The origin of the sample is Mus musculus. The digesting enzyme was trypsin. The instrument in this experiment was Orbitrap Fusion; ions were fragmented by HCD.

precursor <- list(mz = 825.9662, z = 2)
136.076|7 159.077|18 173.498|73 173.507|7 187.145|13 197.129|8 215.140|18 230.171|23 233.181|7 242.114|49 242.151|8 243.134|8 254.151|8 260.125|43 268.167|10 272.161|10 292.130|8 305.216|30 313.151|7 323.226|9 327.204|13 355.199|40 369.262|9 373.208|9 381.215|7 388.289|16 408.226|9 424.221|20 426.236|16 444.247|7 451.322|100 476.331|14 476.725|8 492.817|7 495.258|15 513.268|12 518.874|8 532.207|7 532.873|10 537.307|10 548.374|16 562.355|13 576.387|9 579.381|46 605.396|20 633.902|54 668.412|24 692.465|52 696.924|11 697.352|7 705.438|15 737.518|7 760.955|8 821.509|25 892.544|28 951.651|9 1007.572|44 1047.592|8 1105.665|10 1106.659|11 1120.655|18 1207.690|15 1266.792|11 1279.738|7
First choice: SATLASIDAELQK[TMTpro]
Match confidence: secure, 99%
PTMs: a TMTpro tag on K13
Calculated monoisotopic mass: 1649.9161 Da
Mass error: +1.1 ppm
Matched intensity: 55%
Cleavages seen: 11 of 12
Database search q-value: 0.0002
Protein: Kinesin-1 heavy chain (Kif5b, Q61768)
Observed mass: 1649.918 Da
Order taken from the database: S1-A2
Assignments:
136.076|7(unassigned) 159.077|18(b2) 173.498|73(unassigned) 173.507|7(unassigned) 187.145|13(int(TL-CO)) 197.129|8(int(TL-H2O)) 215.140|18(int(TL)) 230.171|23(unassigned) 233.181|7(unassigned) 242.114|49(b3-H2O) 242.151|8(int(LQ)) 243.134|8(int(EL)) 254.151|8(int(LAS-H2O)) 260.125|43(b3) 268.167|10(unassigned) 272.161|10(int(LAS)) 292.130|8(unassigned) 305.216|30(intact tag) 313.151|7(unassigned) 323.226|9(unassigned) 327.204|13(unassigned) 355.199|40(b4-H2O) 369.262|9(unassigned) 373.208|9(b4) 381.215|7(unassigned) 388.289|16(unassigned) 408.226|9(unassigned) 424.221|20(unassigned) 426.236|16(b5-H2O) 444.247|7(b5) 451.322|100(y1) 476.331|14(unassigned) 476.725|8(unassigned) 492.817|7(unassigned) 495.258|15(unassigned) 513.268|12(b6-H2O) 518.874|8(unassigned) 532.207|7(unassigned) 532.873|10(unassigned) 537.307|10(unassigned) 548.374|16(unassigned) 562.355|13(y2-NH3) 576.387|9(unassigned) 579.381|46(y2) 605.396|20(unassigned) 633.902|54(unassigned) 668.412|24(unassigned) 692.465|52(y3) 696.924|11(unassigned) 697.352|7(unassigned) 705.438|15(unassigned) 737.518|7(unassigned) 760.955|8(unassigned) 821.509|25(y4) 892.544|28(y5) 951.651|9(unassigned) 1007.572|44(y6) 1047.592|8(unassigned) 1105.665|10(unassigned) 1106.659|11(unassigned) 1120.655|18(y7) 1207.690|15(y8) 1266.792|11(unassigned) 1279.738|7(unassigned)